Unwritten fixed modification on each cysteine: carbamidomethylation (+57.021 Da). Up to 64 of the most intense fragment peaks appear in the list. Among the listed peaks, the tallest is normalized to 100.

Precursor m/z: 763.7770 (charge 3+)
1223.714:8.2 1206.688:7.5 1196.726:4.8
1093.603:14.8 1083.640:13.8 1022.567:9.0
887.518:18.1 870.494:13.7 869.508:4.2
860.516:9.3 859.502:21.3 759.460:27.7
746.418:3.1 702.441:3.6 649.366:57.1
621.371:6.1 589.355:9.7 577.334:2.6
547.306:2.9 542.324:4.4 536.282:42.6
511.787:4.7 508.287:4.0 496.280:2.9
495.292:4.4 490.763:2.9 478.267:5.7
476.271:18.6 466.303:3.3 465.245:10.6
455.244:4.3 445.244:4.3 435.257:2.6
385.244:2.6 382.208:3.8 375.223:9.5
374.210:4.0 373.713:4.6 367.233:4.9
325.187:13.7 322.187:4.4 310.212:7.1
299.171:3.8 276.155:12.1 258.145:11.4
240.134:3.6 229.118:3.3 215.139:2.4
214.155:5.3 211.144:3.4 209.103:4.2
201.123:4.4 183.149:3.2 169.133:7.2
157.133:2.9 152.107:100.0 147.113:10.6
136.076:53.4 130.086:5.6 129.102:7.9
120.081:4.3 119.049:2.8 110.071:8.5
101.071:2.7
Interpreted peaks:
147.113	y1 +K
276.155	y2 +E
375.223	y3 +V
476.271	y4 +T
589.355	y5 +L
702.441	y6 +L
759.460	y7 +G
887.518	y8 +Q
1083.640	y9 +K[Crotonyl]
542.324	y9^2
1196.726	y10 +I
229.118	b2 +DL
465.245	b4 +VH
536.282	b5 +A
649.366	b6 +I
325.187	b6^2
746.418	b7 +P
373.713	b7^2
859.502	b8 +L
1022.567	b9 +Y
511.787	b9^2
1093.603	b10 +A
547.306	b10^2
1206.688	b11 +I
129.102	y1-H2O
130.086	y1-NH3
258.145	y2-H2O
869.508	y8-H2O
870.494	y8-NH3
435.257	y8-H2O^2
201.123	a2
508.287	a5
621.371	a6
183.149	internal-IP-CO
209.103	internal-HA
211.144	internal-IP
215.139	internal-LT
299.171	internal-QGL
310.212	internal-IK[Crotonyl]
322.187	internal-HAI
374.210	internal-PLY
382.208	internal-K[Crotonyl]QG
385.244	internal-GLLT
445.244	internal-PLYA
495.292	internal-IK[Crotonyl]QG
101.071	imm. Q
110.071	imm. H
136.076	imm. Y
Top candidate: DLVHAIPLYAIK[Crotonyl]QGLLTVEK
Chance of being right: 99%
Close rivals: n/a
Modified residues: crotonylation on K12; Molecular formula: C108H177N25O29; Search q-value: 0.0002; Organism: Escherichia coli; Measured neutral mass: 2288.309 Da; Residues the ladder does not order: D1-L2, V3-H4

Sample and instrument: Origin (species): Escherichia coli. Conditions of this sample: material: whole-cell protein; genotype: wild type; extract: crotonyl-lysine peptide enrichment. Proteolysis was carried out with trypsin. The mass spectrometer used was Q Exactive, with HCD as the fragmentation method.